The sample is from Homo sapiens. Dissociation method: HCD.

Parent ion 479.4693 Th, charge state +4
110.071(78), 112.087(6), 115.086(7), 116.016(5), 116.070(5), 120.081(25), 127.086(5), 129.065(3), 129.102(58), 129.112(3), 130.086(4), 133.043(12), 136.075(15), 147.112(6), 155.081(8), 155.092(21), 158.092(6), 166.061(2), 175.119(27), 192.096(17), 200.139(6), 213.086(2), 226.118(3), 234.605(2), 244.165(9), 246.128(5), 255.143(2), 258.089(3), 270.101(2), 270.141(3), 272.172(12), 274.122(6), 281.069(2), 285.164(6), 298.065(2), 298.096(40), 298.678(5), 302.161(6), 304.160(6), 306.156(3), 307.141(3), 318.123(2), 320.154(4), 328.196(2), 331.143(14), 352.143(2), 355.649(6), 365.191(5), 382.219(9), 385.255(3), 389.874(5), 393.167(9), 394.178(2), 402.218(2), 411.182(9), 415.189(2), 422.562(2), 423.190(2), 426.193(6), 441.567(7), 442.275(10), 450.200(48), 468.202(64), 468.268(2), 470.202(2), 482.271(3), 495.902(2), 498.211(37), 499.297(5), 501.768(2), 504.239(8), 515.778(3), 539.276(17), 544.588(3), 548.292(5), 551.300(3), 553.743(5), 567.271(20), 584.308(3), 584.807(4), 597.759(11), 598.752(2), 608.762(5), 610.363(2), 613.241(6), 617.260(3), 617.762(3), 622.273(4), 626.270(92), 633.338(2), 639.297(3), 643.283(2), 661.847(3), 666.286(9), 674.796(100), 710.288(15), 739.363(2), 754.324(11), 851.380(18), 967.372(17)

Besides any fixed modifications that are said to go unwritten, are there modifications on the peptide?
Yes. Reportable: carbamidomethylation on C2, carbamidomethylation on C11 and carbamidomethylation on C15.

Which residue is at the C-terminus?
Arginine, written R.

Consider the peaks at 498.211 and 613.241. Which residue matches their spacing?
Spacing 115.030 -> aspartate (D), residue mass 115.027.

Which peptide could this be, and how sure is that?
- HC[+57.0215]LGVPGARPC[+57.0215]PDYC[+57.0215]R | firm, 99%

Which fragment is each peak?
175.119 -> y1, 498.211 -> y3, 613.241 -> y4, 710.288 -> y5, 355.649 -> y5 2+, 967.372 -> y7, 597.759 -> y9 2+, 626.270 -> y10 2+, 674.796 -> y11 2+, 450.200 -> y11 3+, 298.096 -> b2, 411.182 -> b3, 468.202 -> b4, 234.605 -> b4 2+, 567.271 -> b5, 158.092 -> y1-NH3, 318.123 -> y2-NH3, 617.260 -> y10-H2O 2+, 617.762 -> y10-NH3 2+, 666.286 -> y11-NH3 2+, 393.167 -> b3-H2O, 270.101 -> a2, 539.276 -> a5, 127.086 -> PG-CO internal, 129.065 -> GA internal, 155.081 -> PG internal, 213.086 -> PD internal, 226.118 -> PGA internal, 246.128 -> C[+57.0215]L-CO internal, 258.089 -> PC[+57.0215] internal, 274.122 -> C[+57.0215]L internal, 285.164 -> GAR internal, 331.143 -> C[+57.0215]LG internal, 382.219 -> PGAR internal, 639.297 -> PGARPC[+57.0215] internal, 110.071 -> immonium H, 112.087 -> immonium R-NH3, 129.112 -> immonium R, 133.043 -> immonium C(cam), 136.075 -> immonium Y

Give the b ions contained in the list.
b2, b3, b4 and b5.

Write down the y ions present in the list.
y1, y3, y4, y5, y7, y9, y10 and y11.

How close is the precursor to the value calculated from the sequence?
Theory gives m/z 479.4685; the error is then +1.8 ppm.

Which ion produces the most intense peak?
That peak, m/z 674.796, is y11 2+: the last 11 residues (PGARPCPDYCR), charge 2+.